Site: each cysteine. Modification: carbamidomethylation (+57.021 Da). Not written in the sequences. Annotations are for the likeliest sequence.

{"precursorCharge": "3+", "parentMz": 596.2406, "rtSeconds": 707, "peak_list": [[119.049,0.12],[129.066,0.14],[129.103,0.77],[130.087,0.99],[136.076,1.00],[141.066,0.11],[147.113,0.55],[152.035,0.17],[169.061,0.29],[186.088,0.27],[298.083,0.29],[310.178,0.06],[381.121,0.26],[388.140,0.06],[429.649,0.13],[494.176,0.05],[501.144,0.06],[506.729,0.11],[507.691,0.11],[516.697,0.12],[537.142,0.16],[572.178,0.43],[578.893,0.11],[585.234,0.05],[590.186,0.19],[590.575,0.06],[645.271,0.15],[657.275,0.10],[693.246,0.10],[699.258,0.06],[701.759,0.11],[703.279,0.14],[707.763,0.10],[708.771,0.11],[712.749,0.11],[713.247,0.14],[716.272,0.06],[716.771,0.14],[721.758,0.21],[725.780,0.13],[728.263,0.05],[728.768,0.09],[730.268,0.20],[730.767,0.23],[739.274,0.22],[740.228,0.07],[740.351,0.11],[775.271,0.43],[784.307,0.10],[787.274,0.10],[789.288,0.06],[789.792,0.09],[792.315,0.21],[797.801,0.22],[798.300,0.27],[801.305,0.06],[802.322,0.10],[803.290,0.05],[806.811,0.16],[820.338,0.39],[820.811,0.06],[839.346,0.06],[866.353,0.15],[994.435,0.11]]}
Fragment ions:
- y1 +K, 147.113
- y2 +Y, 310.178
- y13++, 708.771
- y15++ +GQ, 801.305
- b2 +GQ, 186.088
- b15++, 739.274
- b16++ +Y, 820.811
- y1-H2O, 129.103
- y1-NH3, 130.087
- y10-NH3++, 506.729
- y15-H2O++, 792.315
- b2-NH3, 169.061
- b7-H2O, 740.228
- b14-H2O++, 701.759
- b15-H2O++, 730.268
- b15-NH3++, 730.767
- p-NH3+++, 590.575
- Y immonium, 136.076
Match: GQGQYEGDRGYGGGGYK and a calcium ion in place of two protons (+37.947 Da), position not fixed by the fragments - 0.35

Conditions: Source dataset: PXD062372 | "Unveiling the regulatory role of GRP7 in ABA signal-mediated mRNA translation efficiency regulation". Derived from Arabidopsis thaliana. Sample conditions: material: seedlings, 3 days old; strain: Col-0; genotype: wild type (no FLAG tag); extract: anti-FLAG immunoprecipitate; method: in-gel digest, nanoLC-MS/MS Q Exactive. enzyme=trypsin. Which fragmentation method? HCD.